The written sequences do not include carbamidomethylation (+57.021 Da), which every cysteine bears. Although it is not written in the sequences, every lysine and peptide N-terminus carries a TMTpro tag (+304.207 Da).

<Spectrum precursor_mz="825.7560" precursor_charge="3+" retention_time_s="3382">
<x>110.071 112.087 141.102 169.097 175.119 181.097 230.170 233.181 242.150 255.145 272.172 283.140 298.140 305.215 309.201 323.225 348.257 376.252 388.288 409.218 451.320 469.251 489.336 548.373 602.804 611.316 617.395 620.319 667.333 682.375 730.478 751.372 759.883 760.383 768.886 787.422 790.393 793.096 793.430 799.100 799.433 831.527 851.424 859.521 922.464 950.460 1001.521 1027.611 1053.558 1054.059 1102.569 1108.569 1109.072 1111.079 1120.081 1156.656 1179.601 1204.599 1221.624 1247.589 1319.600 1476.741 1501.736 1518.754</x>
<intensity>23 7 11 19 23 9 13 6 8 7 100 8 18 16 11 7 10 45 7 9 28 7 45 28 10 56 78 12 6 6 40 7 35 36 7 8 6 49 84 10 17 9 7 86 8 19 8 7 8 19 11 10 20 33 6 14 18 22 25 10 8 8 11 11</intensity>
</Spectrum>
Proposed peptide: AIQLEPAEPGQAWGRQS[+79.9663]PR
Confidence in the match: secure
Calculated mass: 2474.2392 Da | Precursor error: +2.8 ppm | Bond coverage: 9 of 18 | From protein: Mitogen-activated protein kinase kinase kinase 11 (MAP3K11, Q16584) | Measured neutral mass: 2474.246 Da
Annotation:
m/z 175.119: y1 +R
m/z 272.172: y2 +P
m/z 1319.600: y11
m/z 376.252: b1 +A
m/z 489.336: b2 +I
m/z 617.395: b3 +Q
m/z 730.478: b4 +L
m/z 859.521: b5 +E
m/z 1027.611: b7 +PA
m/z 1156.656: b8 +E
m/z 255.145: y2-NH3
m/z 469.251: y4-H3PO4
m/z 682.375: y6-H3PO4
m/z 1221.624: y11-H3PO4
m/z 611.316: y11-H3PO4++
m/z 1518.754: y14-H3PO4
m/z 759.883: y14-H3PO4++
m/z 1001.521: y18-H3PO4++
m/z 1053.558: b17-H3PO4++
m/z 348.257: a1
m/z 831.527: a5
m/z 793.096: precursor-H3PO4+++
m/z 141.102: int. PA-CO
m/z 169.097: int. PA
m/z 242.150: int. IQ
m/z 283.140: int. PGQ
m/z 298.140: int. EPA
m/z 112.087: R-NH3 immonium
m/z 305.215: cleaved tag
m/z 760.383: y14-H3PO4++ isotope
m/z 793.430: precursor-H3PO4+++ isotope
m/z 1054.059: b17-H3PO4++ isotope

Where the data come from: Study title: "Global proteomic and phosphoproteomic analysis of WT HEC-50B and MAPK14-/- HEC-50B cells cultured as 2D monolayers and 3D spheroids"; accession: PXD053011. The sample was taken from Homo sapiens. Recorded for this sample: strain: HEC-50B; material: cells; time: 12 days culture; extract: phosphopeptides (Fe-NTA enrichment); mixed conditions: wild type and MAPK14 knockout, 2D monolayer and 3D spheroid; fraction: 3. The proteins had been digested by trypsin. Instrument = Orbitrap Exploris 480; fragmentation = HCD.